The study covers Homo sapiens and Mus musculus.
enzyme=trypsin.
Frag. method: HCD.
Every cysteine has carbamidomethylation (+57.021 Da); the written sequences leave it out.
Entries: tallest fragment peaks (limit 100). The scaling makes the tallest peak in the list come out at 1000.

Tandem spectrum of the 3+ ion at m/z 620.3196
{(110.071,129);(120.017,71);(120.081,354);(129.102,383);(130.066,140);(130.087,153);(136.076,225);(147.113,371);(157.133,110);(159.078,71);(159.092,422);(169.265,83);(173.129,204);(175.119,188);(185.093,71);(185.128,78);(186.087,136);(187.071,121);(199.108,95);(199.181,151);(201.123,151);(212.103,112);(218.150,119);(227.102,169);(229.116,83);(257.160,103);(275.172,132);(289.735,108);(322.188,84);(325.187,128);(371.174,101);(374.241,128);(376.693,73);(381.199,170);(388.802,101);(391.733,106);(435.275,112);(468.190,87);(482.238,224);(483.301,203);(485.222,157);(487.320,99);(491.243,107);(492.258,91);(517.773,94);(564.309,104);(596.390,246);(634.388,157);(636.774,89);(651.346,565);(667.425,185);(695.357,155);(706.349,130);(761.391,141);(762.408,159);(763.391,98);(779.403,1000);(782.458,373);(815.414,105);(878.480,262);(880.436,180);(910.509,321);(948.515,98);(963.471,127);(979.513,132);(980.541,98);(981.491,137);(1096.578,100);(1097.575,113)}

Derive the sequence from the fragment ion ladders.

Precursor: m/z 620.3196; charge: 3+; neutral mass: 1857.937 Da.

Starting from water plus a proton (19.018), the y series reads from the C-terminus:
y1 175.119: +156.101 = R
y2 322.188: +147.069 = F
y3 435.275: +113.087 = L/I
y4 564.309: +129.034 = E
y5 651.346: +87.037 = S
y6 779.403: +128.057 = Q
y7 878.480: +99.077 = V
y8 979.513: +101.033 = T
Intact peptide (MH+) less the final y ion: 879.43 = unidentified residues

Reading from the N-terminal end, the b series starts at a proton (1.007):
b2 212.103: +211.096 = a mass that would fit N + P
b3 325.187: +113.084 = L/I
b4 485.222: +160.035 = C(+57.02)
b6 695.357: +210.135 = a mass that would fit L/I + P
b8 880.436: +185.079 = a mass that would fit A + N, or G + Q
b9 981.491: +101.055 = T

Partial sequence: <gap 211.096>LC<gap 210.135><gap 185.079>TVQSELFR. Any L could be I.

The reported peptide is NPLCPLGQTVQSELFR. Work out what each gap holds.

211.096: NP, 211.096 by calculation
210.135: PL, 210.137 by calculation
185.079: GQ, 185.080 by calculation
Whole peptide: calculated 1857.941 Da, measured 1857.937.

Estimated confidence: 99%
Matched peaks: imm F = 120.081, y1 = 175.119, b2 = 212.103, y2 = 322.188, b3 = 325.187, internal PLC = 371.174, y6-H2O++ = 381.199, y3 = 435.275, b4-NH3 = 468.190, b4 = 485.222, y4 = 564.309, y5 = 651.346, b6 = 695.357, y6-H2O = 761.391, y6 = 779.403, y14-H2O++ = 815.414, y7 = 878.480, b8 = 880.436, b9-H2O = 963.471, y8 = 979.513, b9 = 981.491